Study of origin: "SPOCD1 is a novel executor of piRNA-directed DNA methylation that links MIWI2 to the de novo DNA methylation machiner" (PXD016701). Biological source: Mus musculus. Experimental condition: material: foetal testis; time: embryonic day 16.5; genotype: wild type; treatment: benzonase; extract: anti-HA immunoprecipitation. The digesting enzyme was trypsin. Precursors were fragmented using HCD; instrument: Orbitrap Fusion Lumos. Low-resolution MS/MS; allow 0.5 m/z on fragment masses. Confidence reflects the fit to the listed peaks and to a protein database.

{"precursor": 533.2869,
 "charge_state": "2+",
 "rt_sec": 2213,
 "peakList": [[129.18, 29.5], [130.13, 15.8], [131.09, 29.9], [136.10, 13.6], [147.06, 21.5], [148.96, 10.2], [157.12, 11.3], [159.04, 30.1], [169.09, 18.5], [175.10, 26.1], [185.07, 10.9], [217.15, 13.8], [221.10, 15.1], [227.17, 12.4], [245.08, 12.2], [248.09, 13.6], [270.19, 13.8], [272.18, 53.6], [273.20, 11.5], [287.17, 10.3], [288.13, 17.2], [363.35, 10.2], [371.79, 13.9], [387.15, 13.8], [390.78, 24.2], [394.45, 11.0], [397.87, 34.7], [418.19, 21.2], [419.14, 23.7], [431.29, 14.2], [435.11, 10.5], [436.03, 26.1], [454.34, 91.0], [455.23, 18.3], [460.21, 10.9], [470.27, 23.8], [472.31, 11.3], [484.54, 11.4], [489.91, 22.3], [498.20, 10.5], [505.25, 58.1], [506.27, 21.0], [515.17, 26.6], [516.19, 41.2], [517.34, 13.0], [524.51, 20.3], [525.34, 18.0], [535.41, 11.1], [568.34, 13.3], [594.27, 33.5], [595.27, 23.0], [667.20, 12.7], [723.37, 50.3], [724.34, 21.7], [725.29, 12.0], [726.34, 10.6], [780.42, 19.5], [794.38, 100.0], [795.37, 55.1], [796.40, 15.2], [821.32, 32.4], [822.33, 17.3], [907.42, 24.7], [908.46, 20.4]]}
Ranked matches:
#1 SALAEYQKR: 99%
PTMs: none
Elemental formula: C46H76N14O15
Theoretical neutral mass: 1064.5615 Da
Explained intensity: 44%
Cleavages seen: 7 of 8
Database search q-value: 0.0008
Source protein: Active regulator of SIRT1 (Rps19bp1, Q8C6B9)
Taxon: Mus musculus
Neutral mass: 1064.559 Da
Residues the ladder does not order: Q7-K8
Peak identities:
131.09  a2
136.10  Y immonium
157.12  y1-H2O
159.04  b2
175.10  y1
272.18  b3
397.87  y6++
431.29  y3
454.34  y7++
472.31  b5
489.91  y8++
524.51  precursor-H2O++
594.27  y4
723.37  y5
724.34  y5 13C
794.38  y6
795.37  y6 13C
907.42  y7